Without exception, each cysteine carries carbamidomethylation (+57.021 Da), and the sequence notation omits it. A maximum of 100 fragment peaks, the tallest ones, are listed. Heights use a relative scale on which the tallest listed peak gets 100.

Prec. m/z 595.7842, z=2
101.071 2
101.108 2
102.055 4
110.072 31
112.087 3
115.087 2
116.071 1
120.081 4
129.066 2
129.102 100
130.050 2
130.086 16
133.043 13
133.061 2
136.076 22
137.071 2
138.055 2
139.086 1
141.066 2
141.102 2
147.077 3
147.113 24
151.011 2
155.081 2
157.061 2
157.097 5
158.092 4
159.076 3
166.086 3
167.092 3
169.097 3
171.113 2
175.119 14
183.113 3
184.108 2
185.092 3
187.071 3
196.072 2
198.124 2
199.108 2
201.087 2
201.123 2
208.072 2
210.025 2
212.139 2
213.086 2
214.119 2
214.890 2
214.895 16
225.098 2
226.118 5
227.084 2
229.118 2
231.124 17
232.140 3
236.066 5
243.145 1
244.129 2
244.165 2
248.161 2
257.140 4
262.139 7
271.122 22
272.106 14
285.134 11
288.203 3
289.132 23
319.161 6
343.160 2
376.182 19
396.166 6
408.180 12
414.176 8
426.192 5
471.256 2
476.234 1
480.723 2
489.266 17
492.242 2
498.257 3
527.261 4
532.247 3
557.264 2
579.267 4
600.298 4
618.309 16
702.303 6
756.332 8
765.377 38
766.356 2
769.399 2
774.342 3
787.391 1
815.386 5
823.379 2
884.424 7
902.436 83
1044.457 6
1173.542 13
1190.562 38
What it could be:
1. CKHFEIGGDK [0.99]
Modified residues: only the fixed ones; Molecular formula: C51H79N15O16S; Calculated monoisotopic mass: 1189.5550 Da; Precursor error: -1.0 ppm; Neutral mass: 1189.554 Da; Order not shown by the fragments: C1-K2
Assigned peaks:
147.11  y1+
262.14  y2+
319.16  y3+
376.18  y4+
489.27  y5+
618.31  y6+
765.38  y7+
902.44  y8+
289.13  b2+
426.19  b3+
702.30  b5+
815.39  b6+
1044.46  b9+
129.10  y1-H2O+
130.09  y1-NH3+
244.13  y2-H2O+
471.26  y5-H2O+
600.30  y6-H2O+
884.42  y8-H2O+
271.12  b2-H2O+
272.11  b2-NH3+
408.18  b3-H2O+
133.04  a1+
787.39  a6+
1190.56  precursor+
171.11  internal IG
257.14  internal HF-CO
285.13  internal HF
343.16  internal IGGD
396.17  internal HFE-H2O
414.18  internal HFE
527.26  internal HFEI
101.11  imm. K
102.06  imm. E
110.07  imm. H
120.08  imm. F

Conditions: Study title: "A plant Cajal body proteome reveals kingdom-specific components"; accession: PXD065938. Source species: Nicotiana benthamiana. Conditions of this sample: material: leaf; extract: streptavidin-enriched biotinylated proteins; treatment: biotin labelling; method: Q Exactive HF, top7; pooled peak list. Proteolysis: trypsin. The software merged each recognised isotope cluster into one peak at charge 1.